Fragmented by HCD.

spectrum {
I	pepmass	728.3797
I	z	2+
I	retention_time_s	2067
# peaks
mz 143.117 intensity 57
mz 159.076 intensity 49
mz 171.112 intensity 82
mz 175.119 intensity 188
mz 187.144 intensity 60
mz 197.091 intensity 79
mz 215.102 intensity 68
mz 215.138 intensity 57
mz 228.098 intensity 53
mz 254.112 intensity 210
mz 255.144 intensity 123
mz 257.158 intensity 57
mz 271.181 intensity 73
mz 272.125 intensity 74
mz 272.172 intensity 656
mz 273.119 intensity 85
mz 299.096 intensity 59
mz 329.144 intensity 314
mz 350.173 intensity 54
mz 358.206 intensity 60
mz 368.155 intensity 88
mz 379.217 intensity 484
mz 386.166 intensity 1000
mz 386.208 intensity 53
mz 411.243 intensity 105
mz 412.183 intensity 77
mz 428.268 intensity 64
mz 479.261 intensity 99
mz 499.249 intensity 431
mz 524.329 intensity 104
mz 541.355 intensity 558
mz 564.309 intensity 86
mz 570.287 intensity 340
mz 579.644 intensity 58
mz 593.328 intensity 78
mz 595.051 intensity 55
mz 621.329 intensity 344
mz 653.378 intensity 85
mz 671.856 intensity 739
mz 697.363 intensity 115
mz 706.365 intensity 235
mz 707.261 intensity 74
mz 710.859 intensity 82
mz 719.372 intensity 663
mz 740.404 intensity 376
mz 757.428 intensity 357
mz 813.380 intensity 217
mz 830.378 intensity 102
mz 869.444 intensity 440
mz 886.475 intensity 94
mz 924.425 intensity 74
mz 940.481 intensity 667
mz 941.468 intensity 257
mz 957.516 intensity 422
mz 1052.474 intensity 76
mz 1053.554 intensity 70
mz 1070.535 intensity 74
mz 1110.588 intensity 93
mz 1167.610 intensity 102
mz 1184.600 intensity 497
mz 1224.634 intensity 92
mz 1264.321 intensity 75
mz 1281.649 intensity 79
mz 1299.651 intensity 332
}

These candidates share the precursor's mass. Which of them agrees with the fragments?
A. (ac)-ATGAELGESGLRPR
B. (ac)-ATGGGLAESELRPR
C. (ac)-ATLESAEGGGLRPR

Selected: B, (ac)-ATGGGLAESELRPR. b and y ions matched in the spectrum: 10 for A, 19 for B and 9 for C.

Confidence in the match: 0.99
Fragment annotation: internal-GL-CO (143.12); internal-TG (159.08); internal-GL (171.11); y1 (175.12); b2-H2O (197.09); b2 (215.10); b3-H2O (254.11); y2-NH3 (255.14); b3 (272.13); y2 (272.17); internal-TGGG (273.12); b4 (329.14); b5-H2O (368.16); b5 (386.17); y3-NH3 (411.24); y3 (428.27); y8^2 (479.26); b6 (499.25); y4-NH3 (524.33); y4 (541.36); y10^2 (564.31); b7 (570.29); y12^2 (621.33); y5-NH3 (653.38); y13^2 (671.86); precursor-H2O^2 (719.37); y6-NH3 (740.40); y6 (757.43); y7-NH3 (869.44); y7 (886.48); y8-NH3 (940.48); y8 (957.52); y9-NH3 (1053.55); y10-NH3 (1110.59); y11-NH3 (1167.61); b12 (1184.60); y12-NH3 (1224.63); b13 (1281.65)